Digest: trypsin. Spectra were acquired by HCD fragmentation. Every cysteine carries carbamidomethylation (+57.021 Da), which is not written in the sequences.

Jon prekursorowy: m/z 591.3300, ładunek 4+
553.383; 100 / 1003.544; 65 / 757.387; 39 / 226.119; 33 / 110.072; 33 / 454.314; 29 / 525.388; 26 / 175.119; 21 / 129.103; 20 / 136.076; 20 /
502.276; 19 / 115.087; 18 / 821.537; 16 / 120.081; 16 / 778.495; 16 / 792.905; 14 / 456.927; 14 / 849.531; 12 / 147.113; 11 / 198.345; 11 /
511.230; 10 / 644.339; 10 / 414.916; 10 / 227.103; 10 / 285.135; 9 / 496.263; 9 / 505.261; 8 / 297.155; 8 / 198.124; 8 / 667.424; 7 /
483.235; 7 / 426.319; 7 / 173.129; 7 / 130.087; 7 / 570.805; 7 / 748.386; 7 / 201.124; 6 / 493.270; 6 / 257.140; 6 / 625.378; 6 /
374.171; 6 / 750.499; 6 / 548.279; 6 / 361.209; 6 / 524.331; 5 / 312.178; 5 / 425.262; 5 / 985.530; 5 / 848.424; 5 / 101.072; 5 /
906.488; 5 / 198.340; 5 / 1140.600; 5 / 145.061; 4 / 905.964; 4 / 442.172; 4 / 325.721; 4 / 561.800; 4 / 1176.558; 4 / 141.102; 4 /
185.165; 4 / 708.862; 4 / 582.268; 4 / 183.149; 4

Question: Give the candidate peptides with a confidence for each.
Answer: RVVVVPQAPEFHPGSHTVLHR (prob. 0.99)

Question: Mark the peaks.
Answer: 553.383 b5+, 1003.544 y9+, 757.387 y13++, 226.119 int PQ, 110.072 Imm-H, 454.314 b4+, 525.388 a5+, 175.119 y1+, 502.276 y9++, 821.537 a8+, 120.081 b2-NH3++, 778.495 b7+, 792.905 y14++, 849.531 b8+, 511.230 int PEFH, 644.339 y11++, 227.103 int PE, 285.135 int FH, 505.261 y13+++, 297.155 int PQA, 198.124 int PQ-CO, 426.319 a4+, 173.129 int TV-CO, 570.805 y10++, 748.386 y13-H2O++, 201.124 int TV, 493.270 y9-H2O++, 257.140 int FH-CO, 625.378 y5+, 374.171 int PEF, 750.499 a7+, 524.331 y4+, 312.178 y2+, 425.262 y3+, 985.530 y9-H2O+, 848.424 y15-NH3++, 101.072 Imm-Q, 906.488 y8+, 1140.600 y10+, 145.061 int GS, 325.721 b6++, 561.800 y10-H2O++, 708.862 y12++

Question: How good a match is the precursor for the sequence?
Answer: The mass error is +3.8 ppm, as the calculated m/z is 591.3277.

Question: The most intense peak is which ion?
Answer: Identity of m/z 553.383: b5+ - the first 5 residues (RVVVV), charge 1+.

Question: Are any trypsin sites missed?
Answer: Yes, 1: after R1.

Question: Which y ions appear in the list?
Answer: y1, y2, y3, y4, y5, y8, y9, y10, y11, y12, y13 and y14.